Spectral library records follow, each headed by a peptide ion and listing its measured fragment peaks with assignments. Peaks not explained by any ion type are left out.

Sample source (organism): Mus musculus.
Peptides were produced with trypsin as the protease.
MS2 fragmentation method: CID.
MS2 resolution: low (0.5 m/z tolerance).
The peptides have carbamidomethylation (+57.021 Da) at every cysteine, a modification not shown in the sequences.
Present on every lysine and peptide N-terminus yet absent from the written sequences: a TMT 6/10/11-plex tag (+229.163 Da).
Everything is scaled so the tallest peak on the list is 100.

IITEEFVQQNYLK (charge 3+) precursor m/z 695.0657
376.2	26	y1
489.2	35	y2
490.1	5	y2 isotope
511.6	6	y6++
531.3	15	b7++
595.1	4	b8++
652.2	9	y3
659.2	5	b9++
686.2	7	b4
688.9	10	prec-H2O+++
716.2	11	b10++
766.1	7	y4
797.9	100	b11++
805.3	23	y11-H2O++
815.2	5	b5
854.0	16	b12++
894.3	6	y5
962.2	6	b6
1061.3	12	b7
Assignment confidence: almost certain, 99%

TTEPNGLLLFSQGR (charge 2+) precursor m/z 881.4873
331.1	9	b1
432.2	12	b2
447.1	11	y4
533.1	12	a3
543.1	5	b3-H2O
561.1	71	b3
562.2	5	b3 isotope
594.1	12	y5
707.1	12	y6
772.1	6	b5
820.2	8	y7
872.5	100	prec-H2O++
942.2	15	b7
990.2	5	y9
1055.3	21	b8
1168.6	24	b9
1201.4	91	y11
1202.4	22	y11 isotope
1315.5	12	b10
1330.4	9	y12
1431.6	17	y13
1432.7	6	y13 isotope
Assignment confidence: almost certain, 99%

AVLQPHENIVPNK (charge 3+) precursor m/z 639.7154
376.4	3	y1
438.5	8	b6++
503.0	18	b7++
560.1	38	b8++
587.4	95	y3
588.4	22	y3 isotope
616.6	100	b9++
624.3	9	b4-NH3
665.9	68	b10++
686.4	26	y4
687.4	8	y4 isotope
799.5	4	y5
875.5	2	b6
913.5	7	y6
914.6	3	y6 isotope
1042.6	3	y7
Assignment confidence: almost certain, 99%

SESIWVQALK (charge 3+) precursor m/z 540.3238
344.7	6	y4++
376.3	45	y1
377.3	4	y1 isotope
394.3	4	y5++
416.7	3	b5++
466.2	38	b6++
487.3	2	y6++
489.2	36	y2
490.3	4	y2 isotope
530.4	17	b7++
534.2	8	prec-H2O+++
560.2	15	y3
561.3	3	y3 isotope
565.8	100	b8++
622.3	74	b9++
646.1	3	b4
688.2	8	y4
689.3	1	y4 isotope
832.2	8	b5
833.3	2	b5 isotope
931.2	5	b6
Assignment confidence: almost certain, 99%